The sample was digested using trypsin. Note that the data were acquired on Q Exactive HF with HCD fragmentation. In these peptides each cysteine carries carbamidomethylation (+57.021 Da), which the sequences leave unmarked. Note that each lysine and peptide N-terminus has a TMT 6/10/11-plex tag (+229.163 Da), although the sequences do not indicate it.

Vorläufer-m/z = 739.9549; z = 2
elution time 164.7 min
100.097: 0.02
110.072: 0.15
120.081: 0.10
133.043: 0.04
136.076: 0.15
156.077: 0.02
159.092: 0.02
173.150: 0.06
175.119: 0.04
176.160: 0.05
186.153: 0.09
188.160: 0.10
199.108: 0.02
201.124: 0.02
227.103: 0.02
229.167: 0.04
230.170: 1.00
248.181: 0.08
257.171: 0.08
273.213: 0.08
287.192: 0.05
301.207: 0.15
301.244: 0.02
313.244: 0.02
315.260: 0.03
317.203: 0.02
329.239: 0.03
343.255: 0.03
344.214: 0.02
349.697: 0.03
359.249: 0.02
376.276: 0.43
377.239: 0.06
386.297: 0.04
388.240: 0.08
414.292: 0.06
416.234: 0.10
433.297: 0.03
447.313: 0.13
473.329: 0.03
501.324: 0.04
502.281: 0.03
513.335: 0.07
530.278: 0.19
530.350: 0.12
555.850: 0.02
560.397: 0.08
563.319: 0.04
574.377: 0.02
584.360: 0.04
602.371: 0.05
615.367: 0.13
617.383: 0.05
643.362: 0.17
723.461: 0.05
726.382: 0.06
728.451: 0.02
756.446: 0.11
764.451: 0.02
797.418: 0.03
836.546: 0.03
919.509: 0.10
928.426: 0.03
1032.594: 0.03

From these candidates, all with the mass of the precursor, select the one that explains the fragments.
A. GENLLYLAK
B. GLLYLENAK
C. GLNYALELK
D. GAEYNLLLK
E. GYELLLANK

Option A: GENLLYLAK. Matched b and y ions by option: 12 for A, 4 for B, 2 for C, 2 for D and 2 for E.

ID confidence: 99%
Ion assignments:
376.28  y1
447.31  y2
560.40  y3
723.46  y4
836.55  y5
287.19  b1
416.23  b2
530.28  b3
643.36  b4
756.45  b5
919.51  b6
1032.59  b7
359.25  y1-NH3
388.24  a2
502.28  a3
615.37  a4
728.45  a5
136.08  imm Y
230.17  tag ion